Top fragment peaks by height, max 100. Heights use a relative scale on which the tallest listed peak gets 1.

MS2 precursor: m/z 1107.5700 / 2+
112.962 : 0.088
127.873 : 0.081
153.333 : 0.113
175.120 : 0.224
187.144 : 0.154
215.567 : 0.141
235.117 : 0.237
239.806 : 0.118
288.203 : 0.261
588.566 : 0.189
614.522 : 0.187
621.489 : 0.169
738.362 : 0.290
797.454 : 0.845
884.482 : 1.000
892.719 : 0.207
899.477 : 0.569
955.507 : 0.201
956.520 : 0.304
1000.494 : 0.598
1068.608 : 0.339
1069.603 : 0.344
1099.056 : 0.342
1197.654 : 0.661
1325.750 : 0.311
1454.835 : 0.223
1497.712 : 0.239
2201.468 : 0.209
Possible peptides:
#1 TLSDVEDQKELASPVSPELR at M+1 (toss-up)
#2 TLSDVEDQ(+0.98)KELASPVSPELR (long shot)
Deamidation and a 13C precursor both add about 1 Da.
Source protein: E3 ubiquitin-protein ligase UBR4 (UBR4, Q5T4S7); Position in protein: 166-185
Peak labels (first sequence):
y1	175.120
y2	288.203
y7	797.454
y8	884.482
y10	1068.608
y11	1197.654
y12	1325.750
a2	187.144
y10 13C	1069.603

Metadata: The specimen is from Homo sapiens. Protease for the digest: trypsin. Fragmented by HCD.